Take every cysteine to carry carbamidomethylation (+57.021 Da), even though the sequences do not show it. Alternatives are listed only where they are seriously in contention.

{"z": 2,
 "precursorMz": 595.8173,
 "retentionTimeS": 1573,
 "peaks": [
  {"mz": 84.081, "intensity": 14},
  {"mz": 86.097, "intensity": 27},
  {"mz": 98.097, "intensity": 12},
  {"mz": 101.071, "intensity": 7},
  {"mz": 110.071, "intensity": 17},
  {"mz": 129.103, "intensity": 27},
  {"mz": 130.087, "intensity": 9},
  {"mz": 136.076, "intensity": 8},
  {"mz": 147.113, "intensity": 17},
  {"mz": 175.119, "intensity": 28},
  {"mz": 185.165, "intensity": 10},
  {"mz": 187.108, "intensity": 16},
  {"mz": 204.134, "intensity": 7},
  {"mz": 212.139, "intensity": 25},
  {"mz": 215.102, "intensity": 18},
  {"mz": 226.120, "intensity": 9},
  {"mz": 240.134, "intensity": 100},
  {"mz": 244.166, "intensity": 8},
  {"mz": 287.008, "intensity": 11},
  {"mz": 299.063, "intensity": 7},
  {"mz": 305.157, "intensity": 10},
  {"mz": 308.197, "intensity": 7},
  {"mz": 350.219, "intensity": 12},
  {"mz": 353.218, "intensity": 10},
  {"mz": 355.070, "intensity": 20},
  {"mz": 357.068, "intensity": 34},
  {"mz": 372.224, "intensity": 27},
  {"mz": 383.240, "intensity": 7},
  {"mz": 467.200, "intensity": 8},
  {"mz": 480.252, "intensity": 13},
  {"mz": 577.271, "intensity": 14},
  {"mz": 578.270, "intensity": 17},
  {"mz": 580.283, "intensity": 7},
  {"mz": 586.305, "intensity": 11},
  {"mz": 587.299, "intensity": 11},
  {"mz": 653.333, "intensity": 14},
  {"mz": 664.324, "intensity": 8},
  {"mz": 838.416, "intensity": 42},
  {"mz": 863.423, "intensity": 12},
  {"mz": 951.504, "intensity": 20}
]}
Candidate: (+26)-VNIGQGSHPQK [80%]; anything else [20%]
Peak annotations: y1 (147.113), y3 (372.224), y6 (653.333), y8 (838.416), y9 (951.504), b2 (240.134), b3 (353.218), y1-H2O (129.103), y1-NH3 (130.087), a1 (98.097), a2 (212.139), precursor-NH3 2+ (587.299), int. PQ (226.120), K-NH3 immonium (84.081), L/I immonium (86.097), Q immonium (101.071), H immonium (110.071)

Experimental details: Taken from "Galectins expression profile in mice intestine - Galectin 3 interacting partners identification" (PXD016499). Derived from Mus musculus. Experimental condition: strain: C57BL/6; material: jejunum enterocytes. Peptides were generated by digestion with trypsin. How were the ions fragmented? By HCD.